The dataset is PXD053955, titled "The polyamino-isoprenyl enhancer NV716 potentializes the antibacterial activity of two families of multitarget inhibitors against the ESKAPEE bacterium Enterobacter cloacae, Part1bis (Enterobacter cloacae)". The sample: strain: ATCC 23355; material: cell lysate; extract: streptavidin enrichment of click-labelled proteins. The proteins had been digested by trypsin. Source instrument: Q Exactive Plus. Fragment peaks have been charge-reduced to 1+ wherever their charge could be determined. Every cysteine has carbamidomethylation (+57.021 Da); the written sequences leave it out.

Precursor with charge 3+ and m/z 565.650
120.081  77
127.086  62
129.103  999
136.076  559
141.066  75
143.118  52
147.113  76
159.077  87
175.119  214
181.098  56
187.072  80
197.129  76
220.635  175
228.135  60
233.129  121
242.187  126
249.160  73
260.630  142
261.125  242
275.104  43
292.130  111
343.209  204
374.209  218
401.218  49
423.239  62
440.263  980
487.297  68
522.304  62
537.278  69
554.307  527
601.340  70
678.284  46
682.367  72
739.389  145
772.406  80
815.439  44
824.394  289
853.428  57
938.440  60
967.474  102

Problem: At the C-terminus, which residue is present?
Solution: R = arginine.

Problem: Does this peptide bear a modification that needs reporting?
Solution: No reportable modification.

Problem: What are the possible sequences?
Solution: IKPYLLNNGQNPPAR
Chance of being right: 0.99

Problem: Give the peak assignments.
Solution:
y1: 175.119
y3: 343.209
y4: 440.263
y4^2+: 220.635
y5: 554.307
y6: 682.367
y7: 739.389
y8: 853.428
y9: 967.474
b2: 242.187
y4-17: 423.239
y5-17: 537.278
int. LN: 228.135
int. PY-28: 233.129
int. PY: 261.125
int. PYL: 374.209
int. PYLL: 487.297
int. PYLLN: 601.340
imm Y: 136.076